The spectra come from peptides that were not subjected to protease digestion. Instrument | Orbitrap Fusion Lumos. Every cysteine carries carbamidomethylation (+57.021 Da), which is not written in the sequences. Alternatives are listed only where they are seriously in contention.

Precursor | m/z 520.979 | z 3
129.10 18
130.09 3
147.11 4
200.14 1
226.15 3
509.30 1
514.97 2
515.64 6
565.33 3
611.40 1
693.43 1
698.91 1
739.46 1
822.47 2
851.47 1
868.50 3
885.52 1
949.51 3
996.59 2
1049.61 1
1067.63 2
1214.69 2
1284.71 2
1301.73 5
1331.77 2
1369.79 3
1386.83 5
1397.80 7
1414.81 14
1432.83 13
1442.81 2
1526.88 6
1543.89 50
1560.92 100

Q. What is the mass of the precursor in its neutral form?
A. That works out to 1559.915 Da: (m/z − 1.00728) × 3.

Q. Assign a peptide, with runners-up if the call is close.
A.
#1 KTRPKQEKAFSLK, near certain

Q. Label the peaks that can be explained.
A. precursor (1560.92), y1-H2O (129.10), b12 (1414.81), y12 (1432.83), b12-NH3 (1397.80), b11 (1301.73), y1 (147.11), b7 (868.50), y1-NH3 (130.09), y5 (565.33), b11-NH3 (1284.71), precursor-H2O^3 (514.97), b8 (996.59), y11 (1331.77), y7 (822.47), b10 (1214.69), b9 (1067.63), b6 (739.46), b5 (611.40), b12-H2O^2 (698.91), b9-H2O (1049.61), y6 (693.43), b7-NH3 (851.47)

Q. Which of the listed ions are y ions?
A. y1, y5, y6, y7, y11 and y12.

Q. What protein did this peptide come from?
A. Protein LYRIC (MTDH, Q86UE4), residues 479 to 491.

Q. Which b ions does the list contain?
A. b5, b6, b7, b8, b9, b10, b11 and b12.